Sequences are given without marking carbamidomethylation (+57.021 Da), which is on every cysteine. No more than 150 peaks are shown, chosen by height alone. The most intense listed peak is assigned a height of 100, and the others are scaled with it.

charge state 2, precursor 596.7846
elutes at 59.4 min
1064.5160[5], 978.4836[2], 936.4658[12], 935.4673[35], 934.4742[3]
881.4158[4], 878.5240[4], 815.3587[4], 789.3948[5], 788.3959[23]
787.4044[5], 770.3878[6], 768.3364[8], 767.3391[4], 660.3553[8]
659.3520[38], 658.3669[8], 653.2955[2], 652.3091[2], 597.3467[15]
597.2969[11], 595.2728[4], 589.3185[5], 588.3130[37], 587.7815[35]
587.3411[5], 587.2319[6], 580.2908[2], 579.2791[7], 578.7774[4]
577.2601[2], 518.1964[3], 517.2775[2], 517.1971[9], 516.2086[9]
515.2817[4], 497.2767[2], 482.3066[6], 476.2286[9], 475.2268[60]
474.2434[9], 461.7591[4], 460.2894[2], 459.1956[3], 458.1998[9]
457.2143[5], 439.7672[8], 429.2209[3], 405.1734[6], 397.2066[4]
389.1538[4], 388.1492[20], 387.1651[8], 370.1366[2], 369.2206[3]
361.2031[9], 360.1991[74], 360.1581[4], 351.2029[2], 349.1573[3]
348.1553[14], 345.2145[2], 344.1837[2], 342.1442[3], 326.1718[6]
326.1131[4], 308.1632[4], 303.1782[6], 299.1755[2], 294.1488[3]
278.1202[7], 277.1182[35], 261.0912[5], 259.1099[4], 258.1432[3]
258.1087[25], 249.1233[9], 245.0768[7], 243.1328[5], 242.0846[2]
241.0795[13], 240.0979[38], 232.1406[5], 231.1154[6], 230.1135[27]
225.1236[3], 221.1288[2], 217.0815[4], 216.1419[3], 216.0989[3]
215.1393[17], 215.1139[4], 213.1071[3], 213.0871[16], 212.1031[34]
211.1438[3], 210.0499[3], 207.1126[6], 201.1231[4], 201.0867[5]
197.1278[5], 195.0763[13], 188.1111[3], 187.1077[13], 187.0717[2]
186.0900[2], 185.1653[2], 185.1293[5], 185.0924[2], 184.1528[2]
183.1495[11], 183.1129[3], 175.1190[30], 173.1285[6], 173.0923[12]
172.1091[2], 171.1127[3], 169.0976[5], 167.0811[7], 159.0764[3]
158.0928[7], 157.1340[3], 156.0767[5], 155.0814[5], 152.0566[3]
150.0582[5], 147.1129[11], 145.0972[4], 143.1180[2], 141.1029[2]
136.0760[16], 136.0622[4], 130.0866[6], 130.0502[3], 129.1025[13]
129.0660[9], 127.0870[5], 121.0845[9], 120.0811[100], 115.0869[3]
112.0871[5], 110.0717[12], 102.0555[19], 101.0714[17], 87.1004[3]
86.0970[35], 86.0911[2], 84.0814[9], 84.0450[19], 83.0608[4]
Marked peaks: 175.1190 y1 | 232.1406 y2 | 303.1782 y3 | 360.1991 y4 | 475.2268 y5 | 588.3130 y6 | 659.3520 y7 | 788.3959 y8 | 935.4673 y9 | 1064.5160 y10 | 258.1087 b2 | 405.1734 b3 | 158.0928 y1-NH3 | 215.1139 y2-NH3 | 458.1998 y5-NH3 | 770.3878 y8-H2O | 240.0979 b2-H2O | 241.0795 b2-NH3 | 387.1651 b3-H2O | 388.1492 b3-NH3 | 516.2086 b4-H2O | 517.1971 b4-NH3 | 815.3587 b7-H2O | 101.0714 a1 | 230.1135 a2 | 587.7815 precursor-H2O^2 | 129.0660 int GA | 157.1340 int AL-CO | 173.0923 int EA-CO | 185.1293 int AL | 201.0867 int EA | 249.1233 int EF-CO | 259.1099 int EF-H2O | 277.1182 int EF | 348.1553 int FEA | 84.0450 E-H2O immonium | 86.0970 L/I immonium | 102.0555 E immonium | 112.0871 R-NH3 immonium | 120.0811 F immonium | 87.1004 L/I immonium+i | 121.0845 F immonium+i | 231.1154 a2+i | 242.0846 b2-NH3+i | 278.1202 int EF+i | 349.1573 int FEA+i | 361.2031 y4+i | 389.1538 b3-NH3+i | 476.2286 y5+i | 518.1964 b4-NH3+i | 589.3185 y6+i | 660.3553 y7+i | 789.3948 y8+i | 936.4658 y9+i
Candidate peptides: {"QEFEALN(deam)GAGR": "firm"}
PTMs: deamidation on N7; Elemental formula: C50H77N15O19; Calculated mass: 1191.5520 Da; Mass error: +2.2 ppm; Cleavages seen: 10 of 10; Neutral mass: 1191.555 Da

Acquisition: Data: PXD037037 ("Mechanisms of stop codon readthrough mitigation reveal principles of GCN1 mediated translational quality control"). The study's record names Caenorhabditis elegans and Homo sapiens. The proteins underwent trypsin digestion. Instrument: Q Exactive HF, HCD.